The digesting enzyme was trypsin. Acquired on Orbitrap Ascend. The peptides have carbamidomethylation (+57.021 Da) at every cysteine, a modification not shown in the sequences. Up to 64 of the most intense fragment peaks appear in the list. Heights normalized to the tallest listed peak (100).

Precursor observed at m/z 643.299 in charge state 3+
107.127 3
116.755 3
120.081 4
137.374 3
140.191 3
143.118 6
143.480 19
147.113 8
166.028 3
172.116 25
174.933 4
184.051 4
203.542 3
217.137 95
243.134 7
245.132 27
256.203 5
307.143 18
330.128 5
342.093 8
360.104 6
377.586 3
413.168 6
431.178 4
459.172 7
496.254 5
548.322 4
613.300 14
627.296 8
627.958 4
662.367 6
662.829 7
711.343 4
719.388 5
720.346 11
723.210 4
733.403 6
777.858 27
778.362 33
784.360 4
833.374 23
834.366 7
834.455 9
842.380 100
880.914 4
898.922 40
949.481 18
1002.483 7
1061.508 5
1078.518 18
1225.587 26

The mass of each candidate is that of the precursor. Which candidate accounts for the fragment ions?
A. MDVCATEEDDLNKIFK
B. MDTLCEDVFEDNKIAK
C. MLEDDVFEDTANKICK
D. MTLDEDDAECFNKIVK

C; MLEDDVFEDTANKICK. Matched b and y ions stand at 2 for A, 2 for B, 16 for C and 2 for D.

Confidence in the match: 99%
Peak labels: imm F = 120.081 | y1 = 147.113 | a2 = 217.137 | internal LE = 243.134 | b2 = 245.132 | y2 = 307.143 | internal DDV = 330.128 | internal EDD-H2O = 342.093 | internal EDD = 360.104 | internal EDDV = 459.172 | y4 = 548.322 | y10++ = 613.300 | y5 = 662.367 | y11++ = 662.829 | y12-H2O++ = 711.343 | y12++ = 720.346 | y6 = 733.403 | y13++ = 777.858 | y13++ isotope = 778.362 | y14-H2O++ = 833.374 | y7 = 834.455 | y14++ = 842.380 | y15++ = 898.922 | y8 = 949.481 | y9 = 1078.518 | y10 = 1225.587